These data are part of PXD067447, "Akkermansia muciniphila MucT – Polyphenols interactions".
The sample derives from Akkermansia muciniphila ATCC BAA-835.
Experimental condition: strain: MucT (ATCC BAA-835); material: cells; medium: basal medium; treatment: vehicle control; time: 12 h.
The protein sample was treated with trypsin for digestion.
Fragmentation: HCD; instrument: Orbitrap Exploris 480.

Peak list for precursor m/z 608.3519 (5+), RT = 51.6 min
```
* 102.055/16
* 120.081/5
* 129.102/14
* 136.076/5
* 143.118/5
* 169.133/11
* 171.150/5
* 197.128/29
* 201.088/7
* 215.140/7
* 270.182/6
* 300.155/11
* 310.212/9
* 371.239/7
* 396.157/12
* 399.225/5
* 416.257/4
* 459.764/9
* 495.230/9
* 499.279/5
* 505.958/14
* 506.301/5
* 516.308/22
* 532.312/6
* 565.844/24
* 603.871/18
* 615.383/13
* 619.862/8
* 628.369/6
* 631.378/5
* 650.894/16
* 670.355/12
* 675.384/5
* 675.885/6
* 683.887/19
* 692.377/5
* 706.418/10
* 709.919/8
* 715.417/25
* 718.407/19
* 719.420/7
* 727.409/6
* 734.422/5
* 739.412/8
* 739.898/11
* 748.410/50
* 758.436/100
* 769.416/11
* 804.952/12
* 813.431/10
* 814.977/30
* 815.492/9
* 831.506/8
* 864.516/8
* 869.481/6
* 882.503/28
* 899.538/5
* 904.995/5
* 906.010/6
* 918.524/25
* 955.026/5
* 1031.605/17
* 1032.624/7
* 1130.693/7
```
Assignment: ITRPSDVLKLDQEIEAVVLSISVKEQK - 0.99
Modifications: none
Molecular formula: C134H233N35O44
Precursor mass error: +5.3 ppm
Bonds covered: 18 of 26
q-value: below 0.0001
Organism: Akkermansia muciniphila
Neutral mass: 3036.723 Da
Stretches of unproven order: I1-T2, P4-D6, K9-D11, K24-K27
Fragment matches: b13++ at 748.410, b2-H2O+ at 197.128, b8+ at 882.503, y13++ at 715.417, y8+ at 918.524, y10++ at 565.844, y9++ at 516.308, b12++ at 683.887, y6+ at 718.407, y9+ at 1031.605, y12++ at 650.894, E immonium at 102.055, y1-H2O+ at 129.102, y11++ at 615.383, b6+ at 670.355, b14++ at 804.952, internal EAV at 300.155, b7+ at 769.416, b13-NH3++ at 739.898, y13-H2O++ at 706.418, y8++ at 459.764, y7+ at 831.506, b11++ at 619.862, b13-H2O++ at 739.412, y10+ at 1130.693, y19+++ at 719.420, b2+ at 215.140, internal EA at 201.088, b3+ at 371.239, internal AVV at 270.182, y4+ at 532.312, b15++ at 869.481, b12-NH3++ iso1 at 675.885, b12-NH3++ at 675.384, b13+++ at 499.279, y5+ at 631.378, internal EAVV at 399.225, b16++ at 904.995, y7++ at 416.257